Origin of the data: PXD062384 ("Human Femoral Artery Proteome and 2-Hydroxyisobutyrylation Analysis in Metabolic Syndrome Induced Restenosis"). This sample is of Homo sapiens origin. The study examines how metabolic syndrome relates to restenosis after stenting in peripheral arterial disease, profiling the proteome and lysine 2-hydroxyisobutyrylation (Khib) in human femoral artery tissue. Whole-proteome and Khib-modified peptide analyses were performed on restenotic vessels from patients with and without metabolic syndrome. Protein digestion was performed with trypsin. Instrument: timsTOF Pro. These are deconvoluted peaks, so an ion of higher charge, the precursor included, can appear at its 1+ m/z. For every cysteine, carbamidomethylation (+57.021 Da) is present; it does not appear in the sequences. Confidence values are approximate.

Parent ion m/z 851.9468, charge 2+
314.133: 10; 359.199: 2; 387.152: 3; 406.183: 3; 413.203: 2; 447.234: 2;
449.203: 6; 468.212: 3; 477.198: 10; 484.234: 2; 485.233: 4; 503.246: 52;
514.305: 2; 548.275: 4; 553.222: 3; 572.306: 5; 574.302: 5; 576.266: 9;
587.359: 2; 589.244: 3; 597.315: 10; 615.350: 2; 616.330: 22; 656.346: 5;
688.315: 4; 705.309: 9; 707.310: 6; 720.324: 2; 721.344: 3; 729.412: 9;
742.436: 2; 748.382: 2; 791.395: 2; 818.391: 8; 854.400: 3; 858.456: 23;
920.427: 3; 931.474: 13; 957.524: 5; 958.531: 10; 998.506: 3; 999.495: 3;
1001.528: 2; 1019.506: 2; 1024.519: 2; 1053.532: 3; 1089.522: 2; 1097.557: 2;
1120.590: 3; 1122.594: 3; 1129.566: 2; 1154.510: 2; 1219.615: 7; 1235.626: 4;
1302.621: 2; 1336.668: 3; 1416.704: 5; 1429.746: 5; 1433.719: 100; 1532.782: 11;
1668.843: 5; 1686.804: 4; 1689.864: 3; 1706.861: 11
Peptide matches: {"GLVPTDYVEILPSDGK": "99%"}
Error: -2.0 ppm
Matched intensity: 59%
Cleavages seen: 10 of 15
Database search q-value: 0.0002
From protein: Sorting nexin-9 (SNX9, Q9Y5X1)
Species: Homo sapiens
Neutral mass: 1701.879 Da
Interpreted peaks:
1433.719	y13
503.246	y5
858.456	y8
616.330	y6
1532.782	y14
477.198	internal PTDY
314.133	internal PTD
729.412	y7
705.309	internal PTDYVE
576.266	internal PTDYV
957.524	y9
1235.626	y11
485.233	y5-H2O
1336.668	y12
1120.590	y10
413.203	internal VPTD